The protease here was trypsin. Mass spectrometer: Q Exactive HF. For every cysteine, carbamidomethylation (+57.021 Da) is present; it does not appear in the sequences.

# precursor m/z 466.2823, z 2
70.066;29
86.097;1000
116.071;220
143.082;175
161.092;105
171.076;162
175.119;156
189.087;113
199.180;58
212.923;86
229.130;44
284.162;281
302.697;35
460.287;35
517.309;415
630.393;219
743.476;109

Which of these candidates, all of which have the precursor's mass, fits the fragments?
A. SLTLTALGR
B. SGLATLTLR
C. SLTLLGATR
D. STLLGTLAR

D = STLLGTLAR.

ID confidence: secure, 99%
Interpreted peaks: 175.119 y1; 460.287 y4; 517.309 y5; 630.393 y6; 743.476 y7; 189.087 b2; 229.130 y2-NH3; 171.076 b2-H2O; 284.162 b3-H2O; 161.092 a2; 86.097 imm. L/I